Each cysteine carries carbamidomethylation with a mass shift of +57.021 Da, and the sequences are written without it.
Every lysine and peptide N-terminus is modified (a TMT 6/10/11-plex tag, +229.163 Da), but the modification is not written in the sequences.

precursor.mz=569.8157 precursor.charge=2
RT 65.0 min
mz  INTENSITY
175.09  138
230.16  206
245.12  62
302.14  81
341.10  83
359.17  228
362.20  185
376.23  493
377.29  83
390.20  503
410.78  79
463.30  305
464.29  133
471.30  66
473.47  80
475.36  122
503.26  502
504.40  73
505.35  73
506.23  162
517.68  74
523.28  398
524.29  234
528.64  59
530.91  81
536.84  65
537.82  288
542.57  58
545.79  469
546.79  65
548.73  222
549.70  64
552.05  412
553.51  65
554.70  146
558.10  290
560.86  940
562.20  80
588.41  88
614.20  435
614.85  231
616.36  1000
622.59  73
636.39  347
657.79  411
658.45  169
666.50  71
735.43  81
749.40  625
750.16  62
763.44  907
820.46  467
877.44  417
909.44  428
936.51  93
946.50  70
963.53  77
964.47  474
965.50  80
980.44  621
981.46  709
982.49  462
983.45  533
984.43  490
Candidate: CLLFGGSR 99%
Theoretical neutral mass: 1137.6168 Da
Precursor mass error: +0.1 ppm
Intensity explained: 50%
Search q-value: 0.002
Specificity: one end was not made by the enzyme
Stretches of unproven order: none
What each peak is: 175.09 -> y(1) | 376.23 -> y(4) | 523.28 -> y(5) | 636.39 -> y(6) | 749.40 -> y(7) | 390.20 -> b(1) | 503.26 -> b(2) | 616.36 -> b(3) | 763.44 -> b(4) | 820.46 -> b(5) | 877.44 -> b(6) | 964.47 -> b(7) | 245.12 -> y(2)-NH3 | 302.14 -> y(3)-NH3 | 359.17 -> y(4)-NH3 | 506.23 -> y(5)-NH3 | 946.50 -> b(7)-H2O | 362.20 -> a(1) | 475.36 -> a(2) | 588.41 -> a(3) | 735.43 -> a(4) | 936.51 -> a(7) | 560.86 -> precursor-H2O^2 | 377.29 -> y(4) iso1 | 504.40 -> b(2) iso1 | 965.50 -> b(7) iso1

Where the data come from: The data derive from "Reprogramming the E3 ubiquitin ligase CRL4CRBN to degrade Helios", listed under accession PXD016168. Species sampled: Homo sapiens. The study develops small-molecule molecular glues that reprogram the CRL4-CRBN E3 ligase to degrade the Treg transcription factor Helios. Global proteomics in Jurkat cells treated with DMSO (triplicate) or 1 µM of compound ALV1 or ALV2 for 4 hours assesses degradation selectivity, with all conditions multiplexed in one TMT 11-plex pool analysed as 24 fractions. Experimental condition: run type: fraction series; strain: Jurkat; material: cells; health: T-cell acute lymphoblastic leukemia cell line; time: 4 hours; tmt channels: vehicle (DMSO) x3, ALV1 1 µM, ALV2 1 µM; fraction: 4. Enzymatic digestion was performed using trypsin. MS/MS on Orbitrap Fusion Lumos, fragmentation by CID. Fragment tolerance: 0.5 m/z.